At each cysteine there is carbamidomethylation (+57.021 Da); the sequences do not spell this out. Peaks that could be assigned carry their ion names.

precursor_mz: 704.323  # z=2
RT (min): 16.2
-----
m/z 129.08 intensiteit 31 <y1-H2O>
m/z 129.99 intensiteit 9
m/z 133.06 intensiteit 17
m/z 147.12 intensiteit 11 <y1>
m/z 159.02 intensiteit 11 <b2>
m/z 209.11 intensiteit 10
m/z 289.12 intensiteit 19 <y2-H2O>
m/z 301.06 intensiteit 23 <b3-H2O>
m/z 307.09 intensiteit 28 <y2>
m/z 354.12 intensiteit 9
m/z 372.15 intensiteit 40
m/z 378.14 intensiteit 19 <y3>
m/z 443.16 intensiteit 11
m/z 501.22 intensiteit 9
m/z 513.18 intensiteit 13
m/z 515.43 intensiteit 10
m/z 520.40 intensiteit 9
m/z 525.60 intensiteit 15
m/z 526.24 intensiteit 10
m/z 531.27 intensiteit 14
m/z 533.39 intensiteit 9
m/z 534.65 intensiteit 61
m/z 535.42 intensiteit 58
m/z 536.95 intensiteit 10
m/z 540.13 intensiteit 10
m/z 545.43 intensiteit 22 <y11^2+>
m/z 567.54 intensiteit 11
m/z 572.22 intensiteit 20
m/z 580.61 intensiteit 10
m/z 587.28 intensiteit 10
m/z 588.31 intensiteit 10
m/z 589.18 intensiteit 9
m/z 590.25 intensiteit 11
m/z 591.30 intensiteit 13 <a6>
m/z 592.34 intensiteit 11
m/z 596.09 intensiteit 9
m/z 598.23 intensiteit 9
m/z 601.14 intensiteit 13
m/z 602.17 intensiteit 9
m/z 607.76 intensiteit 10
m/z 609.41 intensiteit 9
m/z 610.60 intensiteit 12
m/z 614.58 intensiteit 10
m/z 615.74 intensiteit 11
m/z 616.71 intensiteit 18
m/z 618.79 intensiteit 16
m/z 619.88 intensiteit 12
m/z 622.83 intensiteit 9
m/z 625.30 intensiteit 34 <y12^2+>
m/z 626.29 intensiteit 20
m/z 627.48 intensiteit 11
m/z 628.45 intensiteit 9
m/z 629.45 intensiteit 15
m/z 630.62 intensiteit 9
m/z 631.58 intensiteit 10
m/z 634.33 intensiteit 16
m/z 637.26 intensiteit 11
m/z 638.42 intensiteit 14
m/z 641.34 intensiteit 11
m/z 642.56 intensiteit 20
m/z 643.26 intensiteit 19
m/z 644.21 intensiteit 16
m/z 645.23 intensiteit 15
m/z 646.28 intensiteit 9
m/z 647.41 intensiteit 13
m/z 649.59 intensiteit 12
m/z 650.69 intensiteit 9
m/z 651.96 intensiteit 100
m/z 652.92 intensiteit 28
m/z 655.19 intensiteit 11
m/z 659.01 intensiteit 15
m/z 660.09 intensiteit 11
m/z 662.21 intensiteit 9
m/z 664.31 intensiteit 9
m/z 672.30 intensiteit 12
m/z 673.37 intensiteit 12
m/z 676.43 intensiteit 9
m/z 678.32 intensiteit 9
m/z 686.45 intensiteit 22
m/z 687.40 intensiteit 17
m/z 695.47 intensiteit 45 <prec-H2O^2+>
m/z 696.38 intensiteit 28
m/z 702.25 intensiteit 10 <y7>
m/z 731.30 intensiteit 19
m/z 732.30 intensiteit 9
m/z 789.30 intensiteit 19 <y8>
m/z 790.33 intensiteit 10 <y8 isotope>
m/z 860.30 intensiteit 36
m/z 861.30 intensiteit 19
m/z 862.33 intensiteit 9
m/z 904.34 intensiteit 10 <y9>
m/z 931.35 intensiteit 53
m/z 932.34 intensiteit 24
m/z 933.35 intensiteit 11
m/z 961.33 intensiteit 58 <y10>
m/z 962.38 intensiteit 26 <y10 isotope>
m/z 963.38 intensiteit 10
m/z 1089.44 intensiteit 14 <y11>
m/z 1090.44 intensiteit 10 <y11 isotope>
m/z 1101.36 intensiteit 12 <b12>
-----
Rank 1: GTCKGDSGGPLACK (prob. 99%)
Mods: only the fixed ones | Calculated monoisotopic mass: 1406.6282 Da | Share of listed intensity explained: 25% | Measured neutral mass: 1406.631 Da

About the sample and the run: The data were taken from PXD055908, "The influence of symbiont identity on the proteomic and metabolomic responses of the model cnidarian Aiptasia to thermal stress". The sample was obtained from Exaiptasia diaphana. Recorded for this sample: material: host tissue fraction (symbionts removed). Digestion protease: trypsin. MS2 spectra: HCD, acquired on Orbitrap Fusion Lumos. MS2 resolution: low (0.5 m/z tolerance).